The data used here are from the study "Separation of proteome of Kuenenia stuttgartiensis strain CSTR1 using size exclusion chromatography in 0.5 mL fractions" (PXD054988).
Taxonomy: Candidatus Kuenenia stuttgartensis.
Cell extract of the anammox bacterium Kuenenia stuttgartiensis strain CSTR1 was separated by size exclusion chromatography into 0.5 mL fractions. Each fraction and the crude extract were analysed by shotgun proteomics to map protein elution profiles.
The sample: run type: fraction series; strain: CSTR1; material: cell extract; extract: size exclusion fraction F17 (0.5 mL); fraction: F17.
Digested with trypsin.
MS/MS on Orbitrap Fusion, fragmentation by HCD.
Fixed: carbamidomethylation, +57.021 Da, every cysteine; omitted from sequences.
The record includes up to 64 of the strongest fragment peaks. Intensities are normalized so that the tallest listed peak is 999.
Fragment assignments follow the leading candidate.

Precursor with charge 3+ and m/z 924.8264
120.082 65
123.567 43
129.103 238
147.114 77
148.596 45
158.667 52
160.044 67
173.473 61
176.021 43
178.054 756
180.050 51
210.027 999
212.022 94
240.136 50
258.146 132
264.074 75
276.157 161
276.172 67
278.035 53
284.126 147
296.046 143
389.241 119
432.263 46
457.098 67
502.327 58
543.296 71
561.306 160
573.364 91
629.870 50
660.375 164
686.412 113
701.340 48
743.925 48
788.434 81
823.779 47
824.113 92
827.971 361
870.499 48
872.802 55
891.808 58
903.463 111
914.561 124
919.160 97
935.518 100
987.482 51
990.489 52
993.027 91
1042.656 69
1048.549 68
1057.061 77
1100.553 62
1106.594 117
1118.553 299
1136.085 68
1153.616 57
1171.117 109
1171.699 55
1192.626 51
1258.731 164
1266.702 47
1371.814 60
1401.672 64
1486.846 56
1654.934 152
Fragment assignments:
imm. F 120.082
a(2) 129.103
y(1) 147.114
y(2)-H2O 258.146
y(2) 276.157
a(3) 276.172
int. PAD 284.126
y(3) 389.241
b(4) 432.263
y(4) 502.327
b(5)-H2O 543.296
b(5) 561.306
y(5) 573.364
y(11)²⁺ 629.870
b(6) 660.375
y(12)²⁺ 686.412
b(13)²⁺ 701.340
y(13)²⁺ 743.925
b(7) 788.434
y(22)³⁺ 823.779
y(22)³⁺ 13C 824.113
y(15)²⁺ 827.971
y(23)³⁺ 872.802
y(24)³⁺ 891.808
b(8) 903.463
y(8) 914.561
parent-NH3³⁺ 919.160
y(17)²⁺ 935.518
b(18)²⁺ 987.482
b(9) 990.489
y(18)²⁺ 993.027
y(9) 1042.656
y(19)-NH3²⁺ 1048.549
y(19)²⁺ 1057.061
y(20)²⁺ 1106.594
b(10) 1118.553
b(21)²⁺ 1136.085
y(21)²⁺ 1171.117
y(10) 1171.699
b(22)²⁺ 1192.626
y(11) 1258.731
y(12) 1371.814
b(13) 1401.672
y(13) 1486.846
y(15) 1654.934
Rank 1: VGFKEVQDSQPADISEKDLLALIEK (confidence 0.99)
Mods: none; Elemental formula: C123H202N30O42; Calculated mass: 2771.4593 Da; Error: -0.7 ppm; Intensity explained: 62%; Cleavages seen: 22 of 24; Protein: Bifunctional protein FolD (folD, Q1Q648); Position in protein: 61-85; Neutral mass: 2771.457 Da; Residues whose order the peaks leave open: P11-A12